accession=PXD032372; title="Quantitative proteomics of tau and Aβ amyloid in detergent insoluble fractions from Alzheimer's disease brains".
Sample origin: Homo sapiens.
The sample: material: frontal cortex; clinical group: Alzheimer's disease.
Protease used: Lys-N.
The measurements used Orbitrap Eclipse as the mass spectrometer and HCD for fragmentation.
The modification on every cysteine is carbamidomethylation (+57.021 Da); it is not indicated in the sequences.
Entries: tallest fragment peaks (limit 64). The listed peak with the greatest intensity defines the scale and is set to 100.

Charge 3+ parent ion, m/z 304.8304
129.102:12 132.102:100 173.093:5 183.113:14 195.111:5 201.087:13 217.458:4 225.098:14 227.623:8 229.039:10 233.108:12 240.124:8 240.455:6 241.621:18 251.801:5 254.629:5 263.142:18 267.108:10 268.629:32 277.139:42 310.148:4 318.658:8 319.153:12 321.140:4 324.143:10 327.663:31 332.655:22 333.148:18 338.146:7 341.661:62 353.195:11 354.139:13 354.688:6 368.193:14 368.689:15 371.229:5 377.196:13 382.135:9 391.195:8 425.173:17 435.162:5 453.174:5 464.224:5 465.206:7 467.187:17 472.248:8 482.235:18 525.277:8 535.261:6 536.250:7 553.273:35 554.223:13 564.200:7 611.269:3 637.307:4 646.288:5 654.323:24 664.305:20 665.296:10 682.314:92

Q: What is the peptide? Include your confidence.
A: {"KSHEAEVL": "99%"}

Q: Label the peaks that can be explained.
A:
ion	m/z
y1	132.102
b3	353.195
b4	482.235
b4^2	241.621
b5	553.273
b5^2	277.139
b6	682.314
b6^2	341.661
b7^2	391.195
b4-H2O	464.224
b4-NH3	465.206
b4-NH3^2	233.108
b5-H2O	535.261
b5-NH3	536.250
b5-NH3^2	268.629
b6-H2O	664.305
b6-H2O^2	332.655
b6-NH3^2	333.148
a5	525.277
a6	654.323
internal-EA-CO	173.093
internal-EA	201.087
internal-SH	225.098
internal-HE	267.108
internal-HEA	338.146
internal-SHE	354.139
internal-HEAE	467.187

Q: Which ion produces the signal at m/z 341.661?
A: m/z 341.661 is b6^2: the first 6 residues (KSHEAE), charge 2+.

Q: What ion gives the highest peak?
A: m/z 132.102 is y1: the last residue (L), charge 1+.

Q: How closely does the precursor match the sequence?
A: We calculate m/z 304.8310, so the error is -2.1 ppm.

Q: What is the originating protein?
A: Stathmin (STMN1, P16949), residues 62 to 69.